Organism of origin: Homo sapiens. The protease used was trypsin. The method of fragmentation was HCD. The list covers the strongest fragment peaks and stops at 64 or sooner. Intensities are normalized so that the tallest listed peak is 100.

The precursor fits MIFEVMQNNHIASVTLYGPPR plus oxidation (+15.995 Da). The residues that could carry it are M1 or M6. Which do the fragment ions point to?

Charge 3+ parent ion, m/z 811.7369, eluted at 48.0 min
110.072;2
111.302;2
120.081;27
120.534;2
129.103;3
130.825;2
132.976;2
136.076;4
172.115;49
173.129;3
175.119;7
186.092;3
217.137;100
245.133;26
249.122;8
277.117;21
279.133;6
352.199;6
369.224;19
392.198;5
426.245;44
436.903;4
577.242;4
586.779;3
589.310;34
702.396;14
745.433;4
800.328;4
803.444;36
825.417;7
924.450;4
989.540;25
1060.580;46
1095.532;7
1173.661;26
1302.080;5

Ion evidence (b2 at 245.133 and b3 at 392.198) fits M6, not M1. The site is M6, that is, MIFEVM(+15.99)QNNHIASVTLYGPPR.

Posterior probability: 0.99
Fragment annotation:
a2	217.137
y10	1060.580
y4	426.245
y7	803.444
y5	589.310
imm(F)	120.081
b2	245.133
y11	1173.661
y9	989.540
FE internal	277.117
y3	369.224
y6	702.396
FE-CO internal	249.122
y15-NH3^2	825.417
y1	175.119
y3-NH3	352.199
b3	392.198
imm(Y)	136.076
imm(H)	110.072